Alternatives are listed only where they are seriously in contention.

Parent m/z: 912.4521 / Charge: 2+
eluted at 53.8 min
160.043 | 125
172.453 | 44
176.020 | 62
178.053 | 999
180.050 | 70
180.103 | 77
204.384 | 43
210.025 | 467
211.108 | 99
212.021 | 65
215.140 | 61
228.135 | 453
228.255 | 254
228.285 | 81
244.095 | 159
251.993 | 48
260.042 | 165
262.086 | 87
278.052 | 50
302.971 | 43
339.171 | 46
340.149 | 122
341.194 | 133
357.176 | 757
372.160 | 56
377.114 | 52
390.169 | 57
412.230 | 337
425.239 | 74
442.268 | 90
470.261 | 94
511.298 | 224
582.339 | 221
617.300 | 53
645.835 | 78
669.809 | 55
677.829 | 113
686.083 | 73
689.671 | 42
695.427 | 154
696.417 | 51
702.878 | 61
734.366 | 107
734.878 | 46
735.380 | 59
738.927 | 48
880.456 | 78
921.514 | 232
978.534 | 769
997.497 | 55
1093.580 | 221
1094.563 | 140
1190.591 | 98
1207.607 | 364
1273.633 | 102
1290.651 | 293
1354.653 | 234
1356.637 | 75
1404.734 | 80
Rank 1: LNEIM(ox)NDGPELAVAH(cam)K
Reliability: medium, 75%
Other candidates: something else - very low, 25%
Precursor neutral mass: 1822.890 Da
Peaks accounted for:
y9: 978.53
b3: 357.18
b2: 228.14
y11: 1207.61
y3: 412.23
y12-CH4SO: 1290.65
y12: 1354.65
y8: 921.51
y4: 511.30
y10: 1093.58
y5: 582.34
internal NE: 244.10
y6: 695.43
y2: 341.19
b3-NH3: 340.15
y12^2+: 677.83
y13^2+: 734.37
b2-NH3: 211.11
y11-NH3: 1190.59
b4: 470.26
a4: 442.27
internal M(ox)N: 262.09
parent-CH4SO^2+: 880.46
internal EIM(ox): 390.17
internal EIM(ox)-H2O: 372.16
b5: 617.30
internal M(ox)ND: 377.11
b3-H2O: 339.17

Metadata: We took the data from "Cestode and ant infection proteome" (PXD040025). Origin (species): Temnothorax nylanderi. The enzyme used for digestion was trypsin. Peptides were fragmented with HCD and the spectra were recorded on Q Exactive HF.